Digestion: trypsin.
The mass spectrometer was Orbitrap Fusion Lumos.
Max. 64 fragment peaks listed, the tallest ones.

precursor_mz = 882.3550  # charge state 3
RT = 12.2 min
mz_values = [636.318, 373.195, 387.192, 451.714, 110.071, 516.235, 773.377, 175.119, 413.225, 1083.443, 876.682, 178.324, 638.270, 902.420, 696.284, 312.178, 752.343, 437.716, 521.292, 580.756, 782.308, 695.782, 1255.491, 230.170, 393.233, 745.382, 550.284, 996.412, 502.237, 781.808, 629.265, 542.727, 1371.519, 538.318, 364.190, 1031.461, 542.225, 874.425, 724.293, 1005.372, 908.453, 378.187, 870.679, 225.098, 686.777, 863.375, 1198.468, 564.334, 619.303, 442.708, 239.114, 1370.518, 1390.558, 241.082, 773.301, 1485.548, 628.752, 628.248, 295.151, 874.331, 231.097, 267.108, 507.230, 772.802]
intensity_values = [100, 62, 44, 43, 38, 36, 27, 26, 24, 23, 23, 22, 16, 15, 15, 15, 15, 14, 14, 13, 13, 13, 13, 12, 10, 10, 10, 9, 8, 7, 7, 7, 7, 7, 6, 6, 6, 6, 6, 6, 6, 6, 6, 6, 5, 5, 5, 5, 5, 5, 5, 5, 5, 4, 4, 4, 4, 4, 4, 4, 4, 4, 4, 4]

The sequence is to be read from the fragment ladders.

The precursor appears at m/z 882.3550 with charge 3+; its neutral mass is 2644.043 Da.

From a start of water plus a proton (19.018), the y ions read from the C-terminal end:
y1 175.119: +156.101 = R
y2 312.178: +137.059 = H
y3 413.225: +101.047 = T
y4 550.284: +137.059 = H
y6 752.343: +202.059 = a gap, perhaps A + M, or D + S
y8 996.412: +244.069 = a gap, perhaps D + E, or M(+15.99) + P
y9 1083.443: +87.031 = S
y10 1198.468: +115.025 = D
y11 1255.491: +57.023 = G
y12 1370.518: +115.027 = D
y13 1485.548: +115.030 = D
Subtracting the last y ion from MH+: 1159.50 = a gap that this step does not resolve

b ladder, starting at 1.007 for a proton, read from the N-terminus:
b1 393.233: +392.226 = Y with the terminal +229.16
b2 521.292: +128.059 = Q
b3 636.318: +115.026 = D
b4 773.377: +137.059 = H
b5 902.420: +129.043 = E
b6 1031.461: +129.041 = E
b ion 1390.558: +359.097 = a gap that this step does not resolve

Between the cleavages of b 1031.461 and y 1485.548, by the precursor mass: 129.05 = E

Partial sequence: [+229.1629]-YQDHEEEDDGDS[gap 244.069][gap 202.059]HTHR.

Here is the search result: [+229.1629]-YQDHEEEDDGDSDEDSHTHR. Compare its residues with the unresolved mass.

DE weighs 244.070, for the gap of 244.069.
DS weighs 202.059, for the gap of 202.059.
Total: 2644.038 Da calculated, 2644.043 Da from the precursor.

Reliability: 0.99
Assigned peaks: 110.071 -> H immonium, 175.119 -> y1, 225.098 -> internal SH, 230.170 -> cleaved tag, 239.114 -> internal HT, 267.108 -> internal HE, 295.151 -> y2-17, 312.178 -> y2, 378.187 -> b4-18(2+), 387.192 -> b4(2+), 393.233 -> b1, 413.225 -> y3, 442.708 -> b5-18(2+), 451.714 -> b5(2+), 507.230 -> b6-18(2+), 516.235 -> b6(2+), 521.292 -> b2, 542.225 -> y9(2+), 542.727 -> y9(2+) 13C, 550.284 -> y4, 580.756 -> b7(2+), 628.248 -> y11(2+), 628.752 -> y11(2+) 13C, 629.265 -> b8-18(2+), 636.318 -> b3, 638.270 -> b8(2+), 686.777 -> b9-18(2+), 695.782 -> b9(2+), 696.284 -> b9(2+) 13C, 724.293 -> b10(2+), 745.382 -> a4, 752.343 -> y6, 772.802 -> b11-18(2+), 773.301 -> b11-17(2+), 773.377 -> b4, 781.808 -> b11(2+), 782.308 -> b11(2+) 13C, 863.375 -> y7-18, 874.331 -> b13-17(2+), 874.425 -> a5, 876.682 -> p-17(3+), 902.420 -> b5, 996.412 -> y8, 1005.372 -> y17(2+), 1031.461 -> b6, 1083.443 -> y9, 1198.468 -> y10, 1255.491 -> y11, 1370.518 -> y12, 1371.519 -> y12 13C, 1390.558 -> b9, 1485.548 -> y13